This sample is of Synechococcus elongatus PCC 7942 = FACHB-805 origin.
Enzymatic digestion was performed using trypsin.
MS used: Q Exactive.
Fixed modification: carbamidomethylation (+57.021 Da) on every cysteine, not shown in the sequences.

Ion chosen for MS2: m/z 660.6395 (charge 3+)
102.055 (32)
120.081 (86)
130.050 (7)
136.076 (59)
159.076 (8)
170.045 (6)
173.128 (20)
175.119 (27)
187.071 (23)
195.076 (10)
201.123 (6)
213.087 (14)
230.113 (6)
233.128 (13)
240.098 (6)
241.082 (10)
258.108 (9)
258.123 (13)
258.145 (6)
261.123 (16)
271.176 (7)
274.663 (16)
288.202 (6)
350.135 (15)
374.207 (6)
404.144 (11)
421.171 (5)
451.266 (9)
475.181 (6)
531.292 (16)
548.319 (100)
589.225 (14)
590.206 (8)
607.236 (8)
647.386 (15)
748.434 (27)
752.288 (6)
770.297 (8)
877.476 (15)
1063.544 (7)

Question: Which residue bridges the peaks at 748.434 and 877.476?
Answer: The peaks are 129.042 apart, matching glutamate (E) with residue mass 129.043.

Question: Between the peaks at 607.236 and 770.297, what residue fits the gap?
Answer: The peaks are 163.061 apart, matching tyrosine (Y) with residue mass 163.063.

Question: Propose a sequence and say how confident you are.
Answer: QEYADYFGEETVPYLR [99%]

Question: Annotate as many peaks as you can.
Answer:
  175.119 y(1)
  288.202 y(2)
  451.266 y(3)
  548.319 y(4)
  274.663 y(4) 2+
  647.386 y(5)
  748.434 y(6)
  877.476 y(7)
  1063.544 y(9)
  258.108 b(2)
  421.171 b(3)
  607.236 b(5)
  770.297 b(6)
  271.176 y(2)-NH3
  531.292 y(4)-NH3
  240.098 b(2)-H2O
  241.082 b(2)-NH3
  404.144 b(3)-NH3
  475.181 b(4)-NH3
  589.225 b(5)-H2O
  590.206 b(5)-NH3
  752.288 b(6)-H2O
  230.113 a(2)
  159.076 internal AD-CO
  173.128 internal TV-CO
  187.071 internal AD
  201.123 internal TV
  233.128 internal PY-CO
  261.123 internal PY
  350.135 internal YAD
  374.207 internal PYL
  102.055 imm E
  120.081 imm F
  136.076 imm Y

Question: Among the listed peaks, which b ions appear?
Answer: b2, b3, b5 and b6.

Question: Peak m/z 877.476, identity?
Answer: m/z 877.476 is assigned as y(7), that is, the last 7 residues (ETVPYLR), charge 1+.